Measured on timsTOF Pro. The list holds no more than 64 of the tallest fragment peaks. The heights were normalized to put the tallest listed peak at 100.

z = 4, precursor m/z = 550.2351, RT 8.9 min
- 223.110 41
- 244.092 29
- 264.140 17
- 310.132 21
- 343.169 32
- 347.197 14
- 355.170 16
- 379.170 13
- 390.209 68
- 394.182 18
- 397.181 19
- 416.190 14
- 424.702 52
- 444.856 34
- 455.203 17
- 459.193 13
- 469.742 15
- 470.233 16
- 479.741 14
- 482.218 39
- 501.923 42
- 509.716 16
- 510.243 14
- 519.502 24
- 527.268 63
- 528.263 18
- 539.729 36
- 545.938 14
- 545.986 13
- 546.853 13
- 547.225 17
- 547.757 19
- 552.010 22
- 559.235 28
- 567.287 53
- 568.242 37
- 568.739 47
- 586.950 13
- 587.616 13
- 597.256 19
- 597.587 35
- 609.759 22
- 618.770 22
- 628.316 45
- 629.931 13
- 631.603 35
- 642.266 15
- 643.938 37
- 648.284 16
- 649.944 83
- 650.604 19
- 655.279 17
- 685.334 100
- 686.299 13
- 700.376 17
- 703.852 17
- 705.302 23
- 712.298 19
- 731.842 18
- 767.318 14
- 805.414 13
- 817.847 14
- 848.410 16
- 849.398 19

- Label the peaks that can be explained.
  390.209 [y3], 527.268 [y4], 264.140 [y4^2+], 628.316 [y5], 685.334 [y6], 343.169 [y6^2+], 848.410 [y7], 424.702 [y7^2+], 482.218 [y8^2+], 539.729 [y9^2+], 568.242 [y10^2+], 379.170 [y10^3+], 618.770 [y11^2+], 597.256 [y18^3+], 649.944 [y20^3+], 510.243 [y4-NH3], 416.190 [y7-NH3^2+], 559.235 [y10-H2O^2+], 609.759 [y11-H2O^2+], 767.318 [y16-H2O^2+], 817.847 [y17-H2O^2+], 686.299 [b7-H2O], 223.110 [a2], 545.986 [precursor-NH3^4+], 397.181 [int GTHT], 568.739 [y10^2+ M+1], 597.587 [y18^3+ M+1]

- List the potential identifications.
  1. SYGTHTGSGGGTGDDYGTHNTR (0.99)

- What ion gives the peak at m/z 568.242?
  You are looking at y10^2+ at m/z 568.242, which corresponds to the last 10 residues (GDDYGTHNTR), charge 2+.

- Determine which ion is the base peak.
  That peak, m/z 685.334, is y6: the last 6 residues (GTHNTR), charge 1+.

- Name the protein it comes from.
  Dehydrin DHN3 (DHN, A0A1S2Z0P8, Cicer arietinum), residues 71 to 92.

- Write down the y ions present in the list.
  y3, y4, y5, y6, y7, y8, y9, y10, y11, y18 and y20.